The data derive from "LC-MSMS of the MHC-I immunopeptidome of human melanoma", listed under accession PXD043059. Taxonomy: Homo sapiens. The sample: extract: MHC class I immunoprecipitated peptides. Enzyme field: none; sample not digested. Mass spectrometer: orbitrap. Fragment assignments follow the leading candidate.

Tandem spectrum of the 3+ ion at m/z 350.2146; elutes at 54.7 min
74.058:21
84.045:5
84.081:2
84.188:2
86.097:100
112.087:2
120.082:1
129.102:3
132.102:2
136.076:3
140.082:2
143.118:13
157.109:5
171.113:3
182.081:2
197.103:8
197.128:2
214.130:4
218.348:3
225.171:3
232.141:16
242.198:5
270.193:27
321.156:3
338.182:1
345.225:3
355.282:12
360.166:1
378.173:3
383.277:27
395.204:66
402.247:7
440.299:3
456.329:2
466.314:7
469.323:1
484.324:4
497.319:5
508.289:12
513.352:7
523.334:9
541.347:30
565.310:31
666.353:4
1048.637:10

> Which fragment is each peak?
* 182.081 = y1+
* 338.182 = y2+
* 395.204 = y3+
* 508.289 = y4+
* 565.310 = y5+
* 666.353 = y6+
* 270.193 = b2+
* 383.277 = b3+
* 484.324 = b4+
* 541.347 = b5+
* 321.156 = y2-NH3+
* 466.314 = b4-H2O+
* 523.334 = b5-H2O+
* 242.198 = a2+
* 355.282 = a3+
* 456.329 = a4+
* 513.352 = a5+
* 143.118 = internal GI-CO
* 171.113 = internal GI
* 214.130 = internal GR
* 86.097 = immonium L/I
* 112.087 = immonium R-NH3
* 136.076 = immonium Y

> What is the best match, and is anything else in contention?
RLLTGIGRY (prob. 99%)

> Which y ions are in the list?
y1, y2, y3, y4, y5 and y6.

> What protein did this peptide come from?
Spatacsin (SPG11, Q96JI7), residues 2161 to 2169.

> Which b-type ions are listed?
b2, b3, b4 and b5.

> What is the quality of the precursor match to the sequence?
theoretical_mz=350.2136; error=+2.9 ppm.